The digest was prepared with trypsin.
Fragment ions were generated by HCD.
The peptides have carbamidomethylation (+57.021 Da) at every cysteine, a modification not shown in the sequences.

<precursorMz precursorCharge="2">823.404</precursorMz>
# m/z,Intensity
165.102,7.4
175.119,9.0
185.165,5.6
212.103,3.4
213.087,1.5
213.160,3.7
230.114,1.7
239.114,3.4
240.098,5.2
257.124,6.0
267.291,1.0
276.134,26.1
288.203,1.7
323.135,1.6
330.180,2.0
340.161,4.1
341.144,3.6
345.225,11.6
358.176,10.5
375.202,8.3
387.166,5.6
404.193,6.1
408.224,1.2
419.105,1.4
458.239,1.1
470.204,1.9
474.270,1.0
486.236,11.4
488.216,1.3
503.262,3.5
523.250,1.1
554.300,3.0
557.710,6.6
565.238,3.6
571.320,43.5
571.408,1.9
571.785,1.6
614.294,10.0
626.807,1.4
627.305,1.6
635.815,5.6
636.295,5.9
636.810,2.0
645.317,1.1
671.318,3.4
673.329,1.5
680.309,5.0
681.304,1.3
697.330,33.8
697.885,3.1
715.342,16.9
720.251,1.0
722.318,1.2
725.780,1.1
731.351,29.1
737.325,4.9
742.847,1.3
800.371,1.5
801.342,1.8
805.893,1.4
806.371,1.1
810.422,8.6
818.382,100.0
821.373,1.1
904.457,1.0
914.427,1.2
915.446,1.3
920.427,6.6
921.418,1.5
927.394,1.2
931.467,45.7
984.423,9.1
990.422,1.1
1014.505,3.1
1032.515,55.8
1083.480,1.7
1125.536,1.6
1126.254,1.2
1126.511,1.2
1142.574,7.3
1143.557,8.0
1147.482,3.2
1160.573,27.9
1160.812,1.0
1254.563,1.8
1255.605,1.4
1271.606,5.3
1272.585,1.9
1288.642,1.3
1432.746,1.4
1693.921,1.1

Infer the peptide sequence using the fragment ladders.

The 2+ precursor at m/z 823.404 corresponds to a neutral mass of 1644.793 Da.

y series, reading in from the C-terminus, initial value water plus a proton (19.018):
y1 175.119: +156.101 = R
y2 288.203: +113.084 = L/I
y3 345.225: +57.022 = G
y4 474.270: +129.045 = E
y5 571.320: +97.050 = P
y6 731.351: +160.031 = C(+57.02)
y7 818.382: +87.031 = S
y8 931.467: +113.085 = L/I
y9 1032.515: +101.048 = T
y10 1160.573: +128.058 = Q
y11 1288.642: +128.069 = Q
Whole peptide (MH+) minus the last y ion: 357.16 = a gap (residues unknown)

b series read N-terminus first; origin at a proton (1.007):
b(n) 358.176: +357.169 = a gap (residues unknown)
b(n) 486.236: +128.060 = Q
b(n) 614.294: +128.058 = Q
b(n) 715.342: +101.048 = T

Reading, N- to C-terminus: (357.169 Da)QQTLSCPEGLR (unresolved stretches are given as masses). Any L could be I.

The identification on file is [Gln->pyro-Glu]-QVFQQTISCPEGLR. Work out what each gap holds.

[Gln->pyro-Glu]-QVF weighs 357.169, for the gap of 357.169.
Total: 1644.793 Da calculated, 1644.793 Da from the precursor.

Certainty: near certain, 99%
Annotated peaks:
- y_1, 175.119
- internal QT-H2O, 212.103
- internal QT, 230.114
- internal QQ, 257.124
- internal FQ, 276.134
- y_2, 288.203
- a_3, 330.180
- y_3, 345.225
- b_3, 358.176
- internal VFQ, 375.202
- internal FQQ, 404.193
- a_4, 458.239
- y_4, 474.270
- b_4, 486.236
- internal VFQQ, 503.262
- y_5, 571.320
- y_10-H2O++, 571.785
- b_5, 614.294
- y_11-H2O++, 635.815
- b_6-H2O, 697.330
- b_6, 715.342
- y_6, 731.351
- y_7-H2O, 800.371
- b_7-H2O, 810.422
- y_7, 818.382
- y_8, 931.467
- y_9-H2O, 1014.505
- y_9, 1032.515
- y_10-NH3, 1143.557
- y_10, 1160.573
- y_11-NH3, 1271.606
- y_11, 1288.642